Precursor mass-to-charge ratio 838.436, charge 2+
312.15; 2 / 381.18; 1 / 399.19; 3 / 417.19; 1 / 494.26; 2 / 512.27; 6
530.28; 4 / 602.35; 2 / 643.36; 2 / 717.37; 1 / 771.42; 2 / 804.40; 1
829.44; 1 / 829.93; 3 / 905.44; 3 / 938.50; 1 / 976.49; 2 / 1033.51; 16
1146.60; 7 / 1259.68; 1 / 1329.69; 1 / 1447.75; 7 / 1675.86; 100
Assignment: DLTSLIGATSDEPTKK
How sure: almost certain, 99%
Bonds covered: 9 of 15
Protein's organism: Periconia digitata
Neutral mass: 1674.857 Da
Stretches of unproven order: D1-L2, T3-S4, E12-K16
Assignments:
312.15; 2 [b3-H2O] / 381.18; 1 [n/a] / 399.19; 3 [b4-H2O] / 417.19; 1 [b4] / 494.26; 2 [n/a] / 512.27; 6 [b5-H2O]
530.28; 4 [b5] / 602.35; 2 [y5] / 643.36; 2 [b6] / 717.37; 1 [y6] / 771.42; 2 [b8] / 804.40; 1 [y7]
829.44; 1 [parent-H2O^2] / 829.93; 3 [n/a] / 905.44; 3 [y8] / 938.50; 1 [n/a] / 976.49; 2 [y9] / 1033.51; 16 [y10]
1146.60; 7 [y11] / 1259.68; 1 [y12] / 1329.69; 1 [y13-NH3] / 1447.75; 7 [y14] / 1675.86; 100 [parent]

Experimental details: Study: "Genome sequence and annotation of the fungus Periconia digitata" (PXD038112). Sample source (organism): Periconia digitata. Sample details: strain: Y3 (CNCM I-4278); material: mycelium. For digestion, trypsin was used. Mass spectrometer: timsTOF Pro.